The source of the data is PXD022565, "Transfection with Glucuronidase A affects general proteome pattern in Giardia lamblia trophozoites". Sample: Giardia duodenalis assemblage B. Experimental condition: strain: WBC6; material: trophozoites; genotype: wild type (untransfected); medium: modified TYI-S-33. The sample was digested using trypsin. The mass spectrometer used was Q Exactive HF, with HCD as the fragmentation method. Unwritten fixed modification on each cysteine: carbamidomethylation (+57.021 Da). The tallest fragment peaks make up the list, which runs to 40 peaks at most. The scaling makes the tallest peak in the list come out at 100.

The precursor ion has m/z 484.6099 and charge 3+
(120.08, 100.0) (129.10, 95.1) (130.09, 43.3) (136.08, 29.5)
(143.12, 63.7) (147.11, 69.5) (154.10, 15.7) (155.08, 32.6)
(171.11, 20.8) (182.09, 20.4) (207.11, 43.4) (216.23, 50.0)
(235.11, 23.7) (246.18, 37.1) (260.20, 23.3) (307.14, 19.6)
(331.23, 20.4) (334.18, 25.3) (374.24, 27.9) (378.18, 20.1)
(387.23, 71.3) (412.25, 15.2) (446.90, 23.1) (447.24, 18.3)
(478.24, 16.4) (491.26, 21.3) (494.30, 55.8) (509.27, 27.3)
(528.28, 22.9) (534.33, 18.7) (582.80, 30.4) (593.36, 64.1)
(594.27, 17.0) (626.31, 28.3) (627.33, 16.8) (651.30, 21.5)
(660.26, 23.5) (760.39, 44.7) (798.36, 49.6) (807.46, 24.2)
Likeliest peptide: KTVTSQDVVYALK [secure, 99%]
Explained intensity: 37%; Backbone bonds with an ion: 7 of 12; Protein match: Histone H4 (QR46_4848, A0A132NMD7); Neutral mass: 1450.808 Da; Order taken from the database: K1-Q6
Peak labels:
(120.08, 100.0) [none] (129.10, 95.1) [y1-H2O] (130.09, 43.3) [y1-NH3] (136.08, 29.5) [imm. Y]
(143.12, 63.7) [none] (147.11, 69.5) [y1] (154.10, 15.7) [none] (155.08, 32.6) [none]
(171.11, 20.8) [none] (182.09, 20.4) [none] (207.11, 43.4) [none] (216.23, 50.0) [none]
(235.11, 23.7) [none] (246.18, 37.1) [none] (260.20, 23.3) [y2] (307.14, 19.6) [none]
(331.23, 20.4) [y3] (334.18, 25.3) [internal VYA] (374.24, 27.9) [none] (378.18, 20.1) [none]
(387.23, 71.3) [none] (412.25, 15.2) [b4-H2O] (446.90, 23.1) [none] (447.24, 18.3) [none]
(478.24, 16.4) [none] (491.26, 21.3) [none] (494.30, 55.8) [y4] (509.27, 27.3) [none]
(528.28, 22.9) [none] (534.33, 18.7) [none] (582.80, 30.4) [none] (593.36, 64.1) [y5]
(594.27, 17.0) [none] (626.31, 28.3) [none] (627.33, 16.8) [none] (651.30, 21.5) [none]
(660.26, 23.5) [none] (760.39, 44.7) [b7] (798.36, 49.6) [none] (807.46, 24.2) [y7]